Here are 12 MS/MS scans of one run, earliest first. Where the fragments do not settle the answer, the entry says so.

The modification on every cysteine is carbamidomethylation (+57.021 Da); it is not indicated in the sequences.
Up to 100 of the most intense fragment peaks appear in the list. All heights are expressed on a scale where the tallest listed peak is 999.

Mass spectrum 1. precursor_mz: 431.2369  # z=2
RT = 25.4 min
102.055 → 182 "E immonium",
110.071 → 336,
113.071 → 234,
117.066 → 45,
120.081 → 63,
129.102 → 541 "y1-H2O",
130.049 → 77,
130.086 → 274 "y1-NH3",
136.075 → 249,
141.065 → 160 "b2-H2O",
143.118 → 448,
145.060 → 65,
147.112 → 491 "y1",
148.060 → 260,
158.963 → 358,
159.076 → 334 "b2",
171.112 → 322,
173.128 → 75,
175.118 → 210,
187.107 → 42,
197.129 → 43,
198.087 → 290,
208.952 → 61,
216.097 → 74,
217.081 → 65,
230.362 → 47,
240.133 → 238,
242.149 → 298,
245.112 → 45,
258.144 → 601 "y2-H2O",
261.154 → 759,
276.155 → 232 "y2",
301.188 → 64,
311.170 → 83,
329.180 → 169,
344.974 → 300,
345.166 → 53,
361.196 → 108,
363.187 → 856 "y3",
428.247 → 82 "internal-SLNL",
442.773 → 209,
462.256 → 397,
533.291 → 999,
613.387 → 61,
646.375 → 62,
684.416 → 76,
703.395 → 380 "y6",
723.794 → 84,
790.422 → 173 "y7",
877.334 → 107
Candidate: ASLNLSEK (strong)

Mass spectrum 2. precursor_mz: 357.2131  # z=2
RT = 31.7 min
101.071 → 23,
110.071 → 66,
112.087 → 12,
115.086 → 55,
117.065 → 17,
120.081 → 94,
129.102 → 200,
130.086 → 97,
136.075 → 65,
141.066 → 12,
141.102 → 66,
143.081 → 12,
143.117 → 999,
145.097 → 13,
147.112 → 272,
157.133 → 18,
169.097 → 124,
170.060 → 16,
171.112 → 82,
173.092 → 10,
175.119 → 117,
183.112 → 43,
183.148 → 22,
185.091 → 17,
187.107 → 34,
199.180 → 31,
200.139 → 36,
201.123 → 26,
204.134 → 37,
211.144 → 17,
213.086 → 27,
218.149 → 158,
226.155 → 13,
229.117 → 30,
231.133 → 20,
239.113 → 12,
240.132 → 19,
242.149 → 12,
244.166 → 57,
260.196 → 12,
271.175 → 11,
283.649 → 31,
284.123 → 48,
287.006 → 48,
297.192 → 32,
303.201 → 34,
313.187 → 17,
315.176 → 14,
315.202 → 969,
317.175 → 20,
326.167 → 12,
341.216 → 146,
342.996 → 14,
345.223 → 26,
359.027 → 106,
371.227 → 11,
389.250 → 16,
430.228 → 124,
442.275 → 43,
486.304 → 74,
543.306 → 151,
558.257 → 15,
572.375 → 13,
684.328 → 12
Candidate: unidentified

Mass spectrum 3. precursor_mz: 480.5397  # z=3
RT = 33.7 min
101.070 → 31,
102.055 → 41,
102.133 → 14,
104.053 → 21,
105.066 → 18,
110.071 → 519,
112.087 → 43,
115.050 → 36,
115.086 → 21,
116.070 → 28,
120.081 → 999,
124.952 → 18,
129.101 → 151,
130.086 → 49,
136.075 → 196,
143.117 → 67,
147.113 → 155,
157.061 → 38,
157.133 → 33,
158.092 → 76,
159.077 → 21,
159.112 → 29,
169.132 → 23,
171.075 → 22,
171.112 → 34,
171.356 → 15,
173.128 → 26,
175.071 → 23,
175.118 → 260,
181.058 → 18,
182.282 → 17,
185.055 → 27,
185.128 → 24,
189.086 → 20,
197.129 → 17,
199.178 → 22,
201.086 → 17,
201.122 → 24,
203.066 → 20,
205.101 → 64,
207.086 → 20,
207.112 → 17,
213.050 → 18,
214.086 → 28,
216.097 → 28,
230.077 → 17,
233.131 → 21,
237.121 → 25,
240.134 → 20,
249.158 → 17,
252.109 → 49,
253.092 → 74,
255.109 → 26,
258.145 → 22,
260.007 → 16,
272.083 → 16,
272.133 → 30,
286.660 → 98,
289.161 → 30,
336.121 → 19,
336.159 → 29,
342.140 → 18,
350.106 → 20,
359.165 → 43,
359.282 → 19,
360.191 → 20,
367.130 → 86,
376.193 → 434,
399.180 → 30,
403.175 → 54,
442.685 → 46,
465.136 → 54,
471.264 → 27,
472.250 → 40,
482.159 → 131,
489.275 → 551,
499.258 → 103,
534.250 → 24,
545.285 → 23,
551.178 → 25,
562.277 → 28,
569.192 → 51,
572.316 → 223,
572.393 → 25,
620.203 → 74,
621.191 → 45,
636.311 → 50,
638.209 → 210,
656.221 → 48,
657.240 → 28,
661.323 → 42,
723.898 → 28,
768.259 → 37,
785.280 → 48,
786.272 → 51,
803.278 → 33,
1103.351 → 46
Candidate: unidentified
Part of the spectrum fits: DNHDSSFM(ox)LSNR, 3+, precursor 480.21. Ions: 175.118 [y1] | 230.077 [b2] | 289.161 [y2] | 376.193 [y3] | 482.159 [b4] | 489.275 [y4] | 569.192 [b5] | 636.311 [y5]

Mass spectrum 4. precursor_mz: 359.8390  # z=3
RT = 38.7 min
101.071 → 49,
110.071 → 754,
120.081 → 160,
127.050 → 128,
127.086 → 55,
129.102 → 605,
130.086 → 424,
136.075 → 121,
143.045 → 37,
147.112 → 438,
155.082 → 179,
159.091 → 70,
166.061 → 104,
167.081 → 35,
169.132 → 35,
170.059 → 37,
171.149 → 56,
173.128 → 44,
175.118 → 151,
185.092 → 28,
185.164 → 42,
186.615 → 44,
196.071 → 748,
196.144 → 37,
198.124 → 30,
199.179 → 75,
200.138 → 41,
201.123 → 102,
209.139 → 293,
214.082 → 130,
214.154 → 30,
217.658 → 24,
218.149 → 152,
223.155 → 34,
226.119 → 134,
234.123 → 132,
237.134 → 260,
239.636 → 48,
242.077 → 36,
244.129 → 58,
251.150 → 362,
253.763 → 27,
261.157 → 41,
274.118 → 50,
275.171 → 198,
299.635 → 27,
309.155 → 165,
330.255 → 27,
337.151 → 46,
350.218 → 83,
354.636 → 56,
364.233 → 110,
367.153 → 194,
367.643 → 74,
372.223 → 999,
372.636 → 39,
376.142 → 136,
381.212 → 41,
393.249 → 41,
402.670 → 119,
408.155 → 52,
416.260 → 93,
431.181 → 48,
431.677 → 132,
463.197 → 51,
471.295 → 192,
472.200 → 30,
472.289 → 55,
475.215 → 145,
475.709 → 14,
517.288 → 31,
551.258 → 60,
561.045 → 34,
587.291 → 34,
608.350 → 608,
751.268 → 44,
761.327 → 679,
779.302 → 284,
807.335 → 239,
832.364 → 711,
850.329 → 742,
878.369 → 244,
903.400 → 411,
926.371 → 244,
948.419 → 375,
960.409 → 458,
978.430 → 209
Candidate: no peptide assigned

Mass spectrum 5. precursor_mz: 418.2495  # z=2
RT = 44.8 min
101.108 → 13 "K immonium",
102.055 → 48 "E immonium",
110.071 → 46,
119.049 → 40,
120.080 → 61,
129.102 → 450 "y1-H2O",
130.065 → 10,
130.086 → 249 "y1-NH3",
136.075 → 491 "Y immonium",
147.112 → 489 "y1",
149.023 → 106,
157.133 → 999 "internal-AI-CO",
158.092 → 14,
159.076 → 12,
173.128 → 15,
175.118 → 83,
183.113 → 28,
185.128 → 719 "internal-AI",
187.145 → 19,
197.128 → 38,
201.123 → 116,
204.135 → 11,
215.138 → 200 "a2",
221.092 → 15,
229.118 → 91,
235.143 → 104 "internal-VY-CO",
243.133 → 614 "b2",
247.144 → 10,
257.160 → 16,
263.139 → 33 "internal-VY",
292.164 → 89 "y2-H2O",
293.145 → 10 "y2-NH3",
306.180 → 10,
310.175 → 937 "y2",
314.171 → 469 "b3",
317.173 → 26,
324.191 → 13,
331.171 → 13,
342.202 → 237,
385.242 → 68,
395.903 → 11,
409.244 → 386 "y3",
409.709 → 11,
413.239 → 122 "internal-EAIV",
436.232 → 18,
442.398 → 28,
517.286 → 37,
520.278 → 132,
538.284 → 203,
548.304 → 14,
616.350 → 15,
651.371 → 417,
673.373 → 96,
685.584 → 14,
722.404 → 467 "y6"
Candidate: IEAIVYK (strong)

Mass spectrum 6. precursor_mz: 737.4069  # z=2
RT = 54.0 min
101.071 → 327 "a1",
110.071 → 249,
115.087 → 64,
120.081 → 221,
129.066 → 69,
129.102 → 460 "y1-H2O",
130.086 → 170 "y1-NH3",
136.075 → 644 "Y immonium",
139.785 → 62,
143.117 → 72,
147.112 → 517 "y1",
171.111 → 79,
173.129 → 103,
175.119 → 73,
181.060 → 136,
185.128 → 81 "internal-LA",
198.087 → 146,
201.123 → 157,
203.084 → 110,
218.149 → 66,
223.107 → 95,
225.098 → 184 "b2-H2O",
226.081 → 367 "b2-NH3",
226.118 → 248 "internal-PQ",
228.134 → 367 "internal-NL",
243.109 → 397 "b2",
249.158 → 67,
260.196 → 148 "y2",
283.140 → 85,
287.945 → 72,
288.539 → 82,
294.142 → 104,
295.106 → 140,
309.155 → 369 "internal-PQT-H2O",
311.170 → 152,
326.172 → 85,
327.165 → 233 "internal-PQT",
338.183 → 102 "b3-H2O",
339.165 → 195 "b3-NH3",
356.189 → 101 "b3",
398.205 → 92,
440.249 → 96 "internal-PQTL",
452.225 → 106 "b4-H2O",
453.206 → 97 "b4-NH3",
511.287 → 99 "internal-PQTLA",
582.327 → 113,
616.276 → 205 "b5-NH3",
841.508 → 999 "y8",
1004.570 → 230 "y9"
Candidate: QNLNYPQTLAALK (very strong)

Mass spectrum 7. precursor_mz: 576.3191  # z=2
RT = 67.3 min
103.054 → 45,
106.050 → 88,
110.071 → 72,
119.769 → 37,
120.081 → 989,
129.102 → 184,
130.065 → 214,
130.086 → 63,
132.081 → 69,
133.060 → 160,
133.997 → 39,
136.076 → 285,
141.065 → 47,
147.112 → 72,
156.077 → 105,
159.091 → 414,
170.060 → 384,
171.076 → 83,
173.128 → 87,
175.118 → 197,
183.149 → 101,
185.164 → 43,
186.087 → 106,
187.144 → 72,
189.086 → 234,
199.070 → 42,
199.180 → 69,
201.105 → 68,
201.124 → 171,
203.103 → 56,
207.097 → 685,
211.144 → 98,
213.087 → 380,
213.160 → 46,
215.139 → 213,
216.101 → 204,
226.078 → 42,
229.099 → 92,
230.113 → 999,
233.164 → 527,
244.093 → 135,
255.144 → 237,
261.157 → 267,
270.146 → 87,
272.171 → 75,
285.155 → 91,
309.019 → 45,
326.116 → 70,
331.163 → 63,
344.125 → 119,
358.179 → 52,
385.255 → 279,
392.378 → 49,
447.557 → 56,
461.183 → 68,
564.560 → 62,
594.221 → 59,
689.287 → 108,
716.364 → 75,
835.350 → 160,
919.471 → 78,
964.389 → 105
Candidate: no confident match

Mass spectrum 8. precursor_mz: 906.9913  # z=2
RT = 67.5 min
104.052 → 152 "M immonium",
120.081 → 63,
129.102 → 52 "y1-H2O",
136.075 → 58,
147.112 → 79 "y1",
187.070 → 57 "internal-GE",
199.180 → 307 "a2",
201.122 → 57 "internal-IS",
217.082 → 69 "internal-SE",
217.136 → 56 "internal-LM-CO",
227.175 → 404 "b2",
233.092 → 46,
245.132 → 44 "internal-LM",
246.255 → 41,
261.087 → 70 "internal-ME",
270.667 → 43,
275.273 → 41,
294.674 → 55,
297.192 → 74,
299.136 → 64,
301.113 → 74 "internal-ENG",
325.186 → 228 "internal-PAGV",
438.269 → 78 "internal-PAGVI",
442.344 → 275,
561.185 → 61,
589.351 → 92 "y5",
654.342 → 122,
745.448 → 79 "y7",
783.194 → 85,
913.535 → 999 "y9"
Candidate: LLMENGEIPAGVISEIK (strong)

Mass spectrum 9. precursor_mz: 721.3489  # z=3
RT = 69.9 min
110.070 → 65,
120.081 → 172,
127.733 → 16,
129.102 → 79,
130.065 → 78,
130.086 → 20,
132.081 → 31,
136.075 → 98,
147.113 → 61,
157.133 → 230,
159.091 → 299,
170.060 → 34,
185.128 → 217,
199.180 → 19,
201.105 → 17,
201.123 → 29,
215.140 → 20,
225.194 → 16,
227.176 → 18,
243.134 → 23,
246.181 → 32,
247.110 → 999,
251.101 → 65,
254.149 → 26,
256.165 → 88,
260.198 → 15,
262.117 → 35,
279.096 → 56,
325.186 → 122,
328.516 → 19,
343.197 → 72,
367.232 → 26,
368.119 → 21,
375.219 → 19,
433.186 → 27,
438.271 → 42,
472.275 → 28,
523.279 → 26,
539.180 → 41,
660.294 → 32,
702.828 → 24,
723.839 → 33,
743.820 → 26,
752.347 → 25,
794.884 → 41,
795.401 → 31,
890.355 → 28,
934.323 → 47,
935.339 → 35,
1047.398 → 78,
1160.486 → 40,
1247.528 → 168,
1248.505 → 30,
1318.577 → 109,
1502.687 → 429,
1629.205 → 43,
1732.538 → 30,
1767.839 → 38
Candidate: unknown

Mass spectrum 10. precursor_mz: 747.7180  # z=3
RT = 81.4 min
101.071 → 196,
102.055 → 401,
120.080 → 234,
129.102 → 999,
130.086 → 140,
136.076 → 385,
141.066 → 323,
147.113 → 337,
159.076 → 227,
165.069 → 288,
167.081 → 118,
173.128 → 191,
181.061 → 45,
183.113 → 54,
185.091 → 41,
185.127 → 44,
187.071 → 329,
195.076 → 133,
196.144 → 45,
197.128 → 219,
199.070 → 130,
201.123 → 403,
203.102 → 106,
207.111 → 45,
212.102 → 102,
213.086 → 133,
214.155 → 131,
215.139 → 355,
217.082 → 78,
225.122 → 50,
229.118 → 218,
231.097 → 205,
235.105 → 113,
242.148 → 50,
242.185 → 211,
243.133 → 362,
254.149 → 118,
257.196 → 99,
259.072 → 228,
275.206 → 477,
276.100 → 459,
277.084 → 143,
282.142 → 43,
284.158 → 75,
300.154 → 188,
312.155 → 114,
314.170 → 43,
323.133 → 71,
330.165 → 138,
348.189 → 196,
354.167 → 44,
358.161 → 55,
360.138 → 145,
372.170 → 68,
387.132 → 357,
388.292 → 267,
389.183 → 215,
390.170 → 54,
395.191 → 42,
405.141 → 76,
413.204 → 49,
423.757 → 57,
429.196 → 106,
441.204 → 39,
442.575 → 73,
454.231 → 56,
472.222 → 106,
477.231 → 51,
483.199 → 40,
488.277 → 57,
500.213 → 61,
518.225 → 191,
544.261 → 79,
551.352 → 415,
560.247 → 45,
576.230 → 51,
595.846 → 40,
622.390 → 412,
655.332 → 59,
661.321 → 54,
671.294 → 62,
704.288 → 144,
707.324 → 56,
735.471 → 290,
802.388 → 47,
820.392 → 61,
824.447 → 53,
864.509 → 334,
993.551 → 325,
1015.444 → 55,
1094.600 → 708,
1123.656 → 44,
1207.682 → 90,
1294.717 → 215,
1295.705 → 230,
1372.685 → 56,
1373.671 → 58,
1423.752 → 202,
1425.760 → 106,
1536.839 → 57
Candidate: none found
Part of the spectrum fits: ADLEM(ox)QIESLTEELAYLKK, 3+, precursor 747.38. Ions: 147.113 [y1] | 187.071 [b2] | 275.206 [y2] | 300.154 [b3] | 388.292 [y3] | 429.196 [b4] | 551.352 [y4] | 576.230 [b5] | 622.390 [y5] | 704.288 [b6] | 735.471 [y6] | 1294.717 [y11]

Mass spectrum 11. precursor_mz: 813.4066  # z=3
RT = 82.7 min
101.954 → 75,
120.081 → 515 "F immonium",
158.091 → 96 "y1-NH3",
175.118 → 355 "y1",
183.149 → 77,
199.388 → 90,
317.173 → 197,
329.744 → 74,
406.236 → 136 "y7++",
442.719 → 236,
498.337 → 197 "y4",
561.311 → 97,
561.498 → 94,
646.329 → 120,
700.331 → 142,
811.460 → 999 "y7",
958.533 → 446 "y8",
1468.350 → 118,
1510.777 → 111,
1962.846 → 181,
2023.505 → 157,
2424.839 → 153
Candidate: FSGSVWAMDEGSLIFPSEPILR (weak)

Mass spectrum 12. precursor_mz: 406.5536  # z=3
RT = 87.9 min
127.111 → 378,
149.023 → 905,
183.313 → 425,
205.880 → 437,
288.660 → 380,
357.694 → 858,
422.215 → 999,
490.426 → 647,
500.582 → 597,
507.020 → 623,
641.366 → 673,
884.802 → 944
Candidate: no peptide assigned

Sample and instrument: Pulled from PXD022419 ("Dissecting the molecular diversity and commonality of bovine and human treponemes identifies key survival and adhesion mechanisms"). The sample: material: cell pellet. Enzyme: trypsin. Data acquired on Q Exactive.